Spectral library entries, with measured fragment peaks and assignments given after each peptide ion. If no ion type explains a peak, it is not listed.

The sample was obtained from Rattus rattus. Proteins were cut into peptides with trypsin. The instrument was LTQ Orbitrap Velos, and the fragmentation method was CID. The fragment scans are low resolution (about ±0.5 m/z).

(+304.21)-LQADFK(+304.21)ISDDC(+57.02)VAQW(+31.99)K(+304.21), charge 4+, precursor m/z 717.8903
390.46=13 (a1)
399.43=19 (y3 2+)
418.38=20 (b1)
434.93=33 (y4 2+)
451.44=81 (y1)
452.44=14 (y1 M+1)
546.42=12 (b2)
564.55=11 (y6 2+)
656.36=67 (b6 2+)
669.49=81 (y2)
670.53=26 (y2 M+1)
732.53=15 (b4)
756.69=20 (b8 2+)
780.53=30 (y3-NH3)
781.59=11 (y3-NH3 M+1)
797.57=71 (y3)
798.60=24 (y3 M+1)
814.28=23 (b9 2+)
871.70=20 (b10 2+)
879.56=13 (b5)
951.75=48 (b11 2+)
1001.38=100 (b12 2+)
1036.85=70 (b13 2+)
1100.77=16 (b14 2+)
Match confidence: highly likely

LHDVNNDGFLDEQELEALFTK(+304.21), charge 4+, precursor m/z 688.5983
276.81=9 (y2 2+)
350.20=19 (y3 2+)
405.00=11 (b7 2+)
433.26=8 (b8 2+ or y1-H2O)
451.36=83 (y1)
452.46=11 (y1 M+1)
465.25=6 (b4)
506.87=36 (b9 2+ or y6 2+)
552.37=100 (y2)
553.41=16 (y2 M+1)
554.50=43 (b10-H2O 2+)
563.45=35 (b10 2+)
620.76=12 (b11 2+)
693.43=5 (b6)
699.50=57 (y3)
700.49=9 (y3 M+1)
740.44=9 (b13-H2O 2+)
747.63=16 (y10-H2O 2+)
794.58=8 (y4-H2O)
805.08=71 (b14-H2O 2+ or y11-H2O 2+)
808.37=9 (b7)
812.65=9 (y4)
814.06=54 (y11 2+ or b14 2+)
861.69=59 (y12-H2O 2+ or b15-H2O 2+)
865.50=33 (b8)
866.47=9 (b8 M+1)
870.71=91 (y12 2+ or b15 2+)
883.56=5 (y5)
935.19=11 (b16 2+ or y13-H2O 2+)
944.27=9 (y13 2+)
961.69=23 (b17-H2O 2+)
970.74=37 (b17 2+)
972.57=8 (y14 2+)
1012.44=45 (b9)
1013.62=16 (b9 M+1)
1026.96=31 (b18 2+)
1091.71=10 (b19-H2O 2+)
1100.85=18 (b19 2+)
1125.74=4 (y7)
Match confidence: almost certain